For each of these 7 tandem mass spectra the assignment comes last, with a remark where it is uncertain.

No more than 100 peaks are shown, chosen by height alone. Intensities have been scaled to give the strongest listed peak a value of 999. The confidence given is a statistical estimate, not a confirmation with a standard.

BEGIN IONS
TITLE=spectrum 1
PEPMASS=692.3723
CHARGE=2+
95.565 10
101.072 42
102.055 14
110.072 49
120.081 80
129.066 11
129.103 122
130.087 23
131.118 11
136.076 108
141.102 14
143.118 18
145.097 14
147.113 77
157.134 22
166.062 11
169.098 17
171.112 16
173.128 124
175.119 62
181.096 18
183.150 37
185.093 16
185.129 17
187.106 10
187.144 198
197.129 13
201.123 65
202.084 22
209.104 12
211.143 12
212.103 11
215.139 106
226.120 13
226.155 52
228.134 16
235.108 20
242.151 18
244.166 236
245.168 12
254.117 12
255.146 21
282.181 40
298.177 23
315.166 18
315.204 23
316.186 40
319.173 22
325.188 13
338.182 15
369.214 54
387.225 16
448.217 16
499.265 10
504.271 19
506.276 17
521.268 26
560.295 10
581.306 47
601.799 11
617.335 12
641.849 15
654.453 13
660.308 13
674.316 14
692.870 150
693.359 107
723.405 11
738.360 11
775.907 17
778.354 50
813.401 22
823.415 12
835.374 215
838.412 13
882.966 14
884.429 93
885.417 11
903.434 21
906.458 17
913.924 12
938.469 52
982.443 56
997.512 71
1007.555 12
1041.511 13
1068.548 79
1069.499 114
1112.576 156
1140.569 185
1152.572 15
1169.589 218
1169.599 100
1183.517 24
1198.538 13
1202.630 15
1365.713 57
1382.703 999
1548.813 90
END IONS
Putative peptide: no peptide assigned

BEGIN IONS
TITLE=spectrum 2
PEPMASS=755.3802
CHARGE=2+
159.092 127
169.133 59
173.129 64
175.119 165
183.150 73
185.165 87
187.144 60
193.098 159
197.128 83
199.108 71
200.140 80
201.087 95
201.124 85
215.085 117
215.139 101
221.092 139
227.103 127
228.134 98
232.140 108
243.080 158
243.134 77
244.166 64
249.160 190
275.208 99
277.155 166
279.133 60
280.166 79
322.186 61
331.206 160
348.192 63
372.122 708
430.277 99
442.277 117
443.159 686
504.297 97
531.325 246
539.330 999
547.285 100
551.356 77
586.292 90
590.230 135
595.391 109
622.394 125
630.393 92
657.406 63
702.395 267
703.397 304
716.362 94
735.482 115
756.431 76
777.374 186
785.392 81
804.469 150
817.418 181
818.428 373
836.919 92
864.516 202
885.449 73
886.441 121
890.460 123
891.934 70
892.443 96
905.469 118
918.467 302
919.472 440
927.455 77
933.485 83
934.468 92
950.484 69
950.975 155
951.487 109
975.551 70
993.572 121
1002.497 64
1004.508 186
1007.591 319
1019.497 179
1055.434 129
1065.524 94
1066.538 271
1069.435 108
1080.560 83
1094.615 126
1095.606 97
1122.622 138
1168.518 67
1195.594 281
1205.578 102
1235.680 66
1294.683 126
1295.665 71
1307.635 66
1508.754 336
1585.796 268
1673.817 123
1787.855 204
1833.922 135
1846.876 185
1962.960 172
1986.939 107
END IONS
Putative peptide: no confident match

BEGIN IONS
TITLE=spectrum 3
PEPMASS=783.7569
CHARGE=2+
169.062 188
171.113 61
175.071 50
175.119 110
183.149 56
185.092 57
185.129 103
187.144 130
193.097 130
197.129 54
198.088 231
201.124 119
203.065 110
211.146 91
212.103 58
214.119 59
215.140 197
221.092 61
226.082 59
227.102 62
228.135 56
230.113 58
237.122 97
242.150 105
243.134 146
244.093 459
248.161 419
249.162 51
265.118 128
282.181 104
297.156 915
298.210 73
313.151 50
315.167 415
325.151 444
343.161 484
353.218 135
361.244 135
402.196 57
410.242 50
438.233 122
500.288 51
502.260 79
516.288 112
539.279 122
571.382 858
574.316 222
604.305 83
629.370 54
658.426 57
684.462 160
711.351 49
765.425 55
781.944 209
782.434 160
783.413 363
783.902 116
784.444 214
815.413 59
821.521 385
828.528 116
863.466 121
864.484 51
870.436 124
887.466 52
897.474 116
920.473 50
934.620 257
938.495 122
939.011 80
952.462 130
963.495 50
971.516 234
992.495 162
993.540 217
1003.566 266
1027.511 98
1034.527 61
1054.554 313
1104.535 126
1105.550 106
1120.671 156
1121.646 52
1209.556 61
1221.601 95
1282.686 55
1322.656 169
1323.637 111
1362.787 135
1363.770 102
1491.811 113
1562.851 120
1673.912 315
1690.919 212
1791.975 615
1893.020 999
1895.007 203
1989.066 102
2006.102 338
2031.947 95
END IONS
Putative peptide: none found

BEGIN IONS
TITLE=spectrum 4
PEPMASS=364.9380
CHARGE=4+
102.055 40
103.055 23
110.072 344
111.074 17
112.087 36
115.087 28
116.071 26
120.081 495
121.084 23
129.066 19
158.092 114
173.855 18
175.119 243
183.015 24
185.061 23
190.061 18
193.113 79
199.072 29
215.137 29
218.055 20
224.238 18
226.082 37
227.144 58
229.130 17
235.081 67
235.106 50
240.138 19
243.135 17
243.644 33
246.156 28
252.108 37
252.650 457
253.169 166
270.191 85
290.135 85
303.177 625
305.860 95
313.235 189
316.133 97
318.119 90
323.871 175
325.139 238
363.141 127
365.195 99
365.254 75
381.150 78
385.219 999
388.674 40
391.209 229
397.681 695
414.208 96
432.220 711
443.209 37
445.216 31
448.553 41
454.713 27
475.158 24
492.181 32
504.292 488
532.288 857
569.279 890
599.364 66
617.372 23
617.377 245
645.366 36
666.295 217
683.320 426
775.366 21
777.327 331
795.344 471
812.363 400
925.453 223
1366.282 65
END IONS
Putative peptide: LRDFLENHEGAR
Assignment confidence: almost certain
Could also be: none
Matched intensity: 76%
Explained peaks:
175.119  y1
246.156  y2
303.177  y3
432.220  y4
569.279  y5
683.320  y6
812.363  y7
925.453  y8
448.553  y11+++
270.191  b2
385.219  b3
193.113  b3++
532.288  b4
645.366  b5
158.092  y1-NH3
229.130  y2-NH3
414.208  y4-H2O
666.295  y6-NH3
795.344  y7-NH3
397.681  y7-H2O++
454.713  y8-NH3++
253.169  b2-NH3
504.292  a4
617.377  a5
129.066  int. GA
215.137  int. LE-CO
243.135  int. LE
252.108  int. NH
363.141  int. ENH-H2O
381.150  int. ENH
102.055  imm(E)
110.072  imm(H)
112.087  imm(R-NH3)
120.081  imm(F)
111.074  imm(H) isotope
121.084  imm(F) isotope

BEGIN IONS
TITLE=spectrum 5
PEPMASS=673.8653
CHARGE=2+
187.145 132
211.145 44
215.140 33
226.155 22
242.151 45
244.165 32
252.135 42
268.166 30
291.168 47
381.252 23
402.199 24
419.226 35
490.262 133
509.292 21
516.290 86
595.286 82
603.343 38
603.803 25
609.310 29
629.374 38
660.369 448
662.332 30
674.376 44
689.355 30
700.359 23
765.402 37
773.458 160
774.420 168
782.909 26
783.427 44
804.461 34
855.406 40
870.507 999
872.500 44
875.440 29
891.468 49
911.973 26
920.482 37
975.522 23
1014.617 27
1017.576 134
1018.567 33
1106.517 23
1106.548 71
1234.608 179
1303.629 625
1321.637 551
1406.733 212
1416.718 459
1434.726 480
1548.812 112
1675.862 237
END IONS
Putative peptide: no reliable match

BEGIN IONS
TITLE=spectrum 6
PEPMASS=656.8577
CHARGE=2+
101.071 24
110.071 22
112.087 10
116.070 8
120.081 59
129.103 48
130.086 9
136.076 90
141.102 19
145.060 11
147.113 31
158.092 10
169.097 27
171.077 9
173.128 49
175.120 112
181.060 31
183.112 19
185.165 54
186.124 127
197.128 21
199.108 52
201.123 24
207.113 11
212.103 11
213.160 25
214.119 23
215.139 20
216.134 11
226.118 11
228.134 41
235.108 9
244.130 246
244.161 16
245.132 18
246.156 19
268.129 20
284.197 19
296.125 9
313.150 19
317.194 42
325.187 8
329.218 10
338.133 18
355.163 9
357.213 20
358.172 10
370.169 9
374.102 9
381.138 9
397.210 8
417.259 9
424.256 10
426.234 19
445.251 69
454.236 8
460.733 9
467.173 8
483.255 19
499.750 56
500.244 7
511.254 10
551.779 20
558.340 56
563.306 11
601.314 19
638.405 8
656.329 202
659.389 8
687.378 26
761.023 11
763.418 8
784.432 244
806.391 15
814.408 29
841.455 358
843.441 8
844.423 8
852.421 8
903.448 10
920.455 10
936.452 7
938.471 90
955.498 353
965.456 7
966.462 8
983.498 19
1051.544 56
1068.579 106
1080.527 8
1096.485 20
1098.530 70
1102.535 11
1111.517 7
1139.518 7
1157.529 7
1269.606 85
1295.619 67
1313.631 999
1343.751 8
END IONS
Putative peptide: SGVLNGPEIQAAR as its M+1 isotope
Assignment confidence: highly likely
Could also be: none
Matched intensity: 43%
Explained peaks:
175.120  y1
246.156  y2
317.194  y3
445.251  y4
558.340  y5
687.378  y6
784.432  y7
841.455  y8
955.498  y9
1068.579  y10
145.060  b2
244.130  b3
357.213  b4
158.092  y1-NH3
938.471  y9-NH3
1051.544  y10-NH3
226.118  b3-H2O
454.236  b5-NH3
511.254  b6-NH3
216.134  a3
329.218  a4
185.165  int. VL-CO
213.160  int. VL
228.134  int. LN
397.210  int. GPEI
101.071  imm(Q)
112.087  imm(R-NH3)
245.132  b3 isotope

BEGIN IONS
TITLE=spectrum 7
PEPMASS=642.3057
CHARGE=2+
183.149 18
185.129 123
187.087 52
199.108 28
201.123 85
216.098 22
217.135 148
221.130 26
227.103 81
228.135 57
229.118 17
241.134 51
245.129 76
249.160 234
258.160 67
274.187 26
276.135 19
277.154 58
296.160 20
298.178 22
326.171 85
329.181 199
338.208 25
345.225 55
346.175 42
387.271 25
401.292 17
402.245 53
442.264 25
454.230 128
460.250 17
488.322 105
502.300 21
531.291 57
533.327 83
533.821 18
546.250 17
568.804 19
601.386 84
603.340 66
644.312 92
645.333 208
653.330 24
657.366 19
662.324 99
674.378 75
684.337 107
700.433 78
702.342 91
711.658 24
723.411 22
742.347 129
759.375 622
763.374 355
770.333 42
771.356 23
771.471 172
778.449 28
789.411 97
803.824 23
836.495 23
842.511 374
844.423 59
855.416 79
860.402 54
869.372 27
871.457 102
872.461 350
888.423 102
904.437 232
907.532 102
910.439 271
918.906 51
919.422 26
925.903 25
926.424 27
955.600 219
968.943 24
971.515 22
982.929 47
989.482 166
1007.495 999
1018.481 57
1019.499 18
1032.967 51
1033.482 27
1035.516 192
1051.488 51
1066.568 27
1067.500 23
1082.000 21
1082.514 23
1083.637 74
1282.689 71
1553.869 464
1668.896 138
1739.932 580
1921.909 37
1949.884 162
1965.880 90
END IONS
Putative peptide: none found

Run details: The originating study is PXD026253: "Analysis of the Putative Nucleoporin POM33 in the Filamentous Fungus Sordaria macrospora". The sample analysed here came from Sordaria macrospora. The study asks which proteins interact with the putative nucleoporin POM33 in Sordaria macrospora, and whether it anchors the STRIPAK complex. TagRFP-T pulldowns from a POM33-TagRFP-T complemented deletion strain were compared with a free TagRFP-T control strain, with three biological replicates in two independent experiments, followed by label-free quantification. Mycelium grown 3 d in liquid BMM; anti-TagRFP-T immunoprecipitation on Protein G Dynabeads; SDS-PAGE, lanes cut into 4 pieces, tryptic in-gel digestion, C18 StageTips; nanoLC C18 94 min gradient, Q Exactive HF, top10 HCD DDA; MaxQuant LFQ. Cleaved with trypsin. The mass spectrometer was Q Exactive HF. Processing: isotope clusters collapsed and converted to charge 1; other peaks left as measured.